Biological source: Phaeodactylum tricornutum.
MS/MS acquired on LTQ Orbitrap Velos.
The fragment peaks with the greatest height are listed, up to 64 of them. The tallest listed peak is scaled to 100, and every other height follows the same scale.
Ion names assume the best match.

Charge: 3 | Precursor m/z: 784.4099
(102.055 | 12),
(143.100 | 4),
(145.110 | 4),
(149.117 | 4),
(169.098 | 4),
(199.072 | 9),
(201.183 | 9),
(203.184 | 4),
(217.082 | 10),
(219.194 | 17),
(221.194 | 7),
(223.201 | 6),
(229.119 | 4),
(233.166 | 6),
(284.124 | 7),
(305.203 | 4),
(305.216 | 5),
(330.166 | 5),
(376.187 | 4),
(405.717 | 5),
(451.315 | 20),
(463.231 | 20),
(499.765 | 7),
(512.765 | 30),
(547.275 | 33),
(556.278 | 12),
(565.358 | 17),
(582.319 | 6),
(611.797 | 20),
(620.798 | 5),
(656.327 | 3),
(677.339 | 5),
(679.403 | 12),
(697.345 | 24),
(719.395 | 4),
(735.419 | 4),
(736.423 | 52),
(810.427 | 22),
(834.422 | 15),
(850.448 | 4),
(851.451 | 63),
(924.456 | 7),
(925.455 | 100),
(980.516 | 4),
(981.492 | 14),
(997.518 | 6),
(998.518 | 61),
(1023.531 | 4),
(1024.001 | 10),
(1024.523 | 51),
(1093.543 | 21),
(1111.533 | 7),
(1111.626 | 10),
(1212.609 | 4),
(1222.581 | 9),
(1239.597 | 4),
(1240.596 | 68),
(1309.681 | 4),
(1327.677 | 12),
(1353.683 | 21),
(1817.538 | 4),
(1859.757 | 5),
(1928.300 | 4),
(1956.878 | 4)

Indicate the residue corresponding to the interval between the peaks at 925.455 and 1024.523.
The peaks are 99.068 apart, matching valine (V) with residue mass 99.068.

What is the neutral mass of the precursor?
Applying (m/z − 1.00728) × 3 yields 2350.208 Da.

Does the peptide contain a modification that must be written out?
Yes, namely an iTRAQ 8-plex tag on the N-terminus and an iTRAQ 8-plex tag on K16.

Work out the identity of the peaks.
102.055 → E immonium
199.072 → int. SE-H2O
217.082 → int. SE
229.119 → int. DL
305.216 → intact tag
330.166 → int. SEL
376.187 → int. LFD
451.315 → y1
499.765 → y6(2+)
565.358 → y2
582.319 → b3
679.403 → y3
697.345 → b4
719.395 → y4-NH3
736.423 → y4
810.427 → b5
834.422 → y5-NH3
851.451 → y5
925.455 → b6
980.516 → y6-H2O
981.492 → y6-NH3
998.518 → y6
1024.523 → b7
1093.543 → b8-H2O
1212.609 → a9
1222.581 → b9-H2O
1240.596 → b9
1327.677 → y9
1353.683 → b10

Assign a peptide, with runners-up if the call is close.
1. [+304.2054]-GGYDLDVSELFDGNNK[+304.2054]: 99%

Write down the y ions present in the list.
y1, y2, y3, y4, y5, y6 and y9.